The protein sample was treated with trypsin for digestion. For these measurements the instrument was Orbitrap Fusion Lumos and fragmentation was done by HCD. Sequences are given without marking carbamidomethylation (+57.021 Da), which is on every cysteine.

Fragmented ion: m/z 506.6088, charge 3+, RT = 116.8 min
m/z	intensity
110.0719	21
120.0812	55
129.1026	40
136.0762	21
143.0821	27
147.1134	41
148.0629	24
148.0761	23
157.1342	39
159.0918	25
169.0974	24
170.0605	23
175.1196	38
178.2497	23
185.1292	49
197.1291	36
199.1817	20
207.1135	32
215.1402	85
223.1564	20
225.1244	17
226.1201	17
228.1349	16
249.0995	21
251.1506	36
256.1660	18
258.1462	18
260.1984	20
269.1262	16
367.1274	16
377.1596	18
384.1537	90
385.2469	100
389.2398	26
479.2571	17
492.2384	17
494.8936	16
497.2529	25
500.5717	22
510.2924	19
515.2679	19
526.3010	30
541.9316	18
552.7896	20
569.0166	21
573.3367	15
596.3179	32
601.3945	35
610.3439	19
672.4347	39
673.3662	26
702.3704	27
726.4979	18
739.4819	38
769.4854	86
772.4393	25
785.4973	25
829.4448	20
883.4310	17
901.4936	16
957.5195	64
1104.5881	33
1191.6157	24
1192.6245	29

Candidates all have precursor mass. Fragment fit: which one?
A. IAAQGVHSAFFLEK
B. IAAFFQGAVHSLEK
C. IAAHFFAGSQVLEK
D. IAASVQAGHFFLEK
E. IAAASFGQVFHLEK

IAAASFGQVFHLEK, labeled E.

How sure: 0.99
Assignments:
110.0719	immonium H
120.0812	immonium F
129.1026	y1-H2O
147.1134	y1
157.1342	a2
185.1292	b2
256.1660	b3
258.1462	y2-H2O
389.2398	y3
479.2571	y8 2+
526.3010	y4
552.7896	y9 2+
596.3179	y10 2+
673.3662	y5
772.4393	y6
957.5195	y8
1104.5881	y9
1191.6157	y10
1192.6245	y10 M+1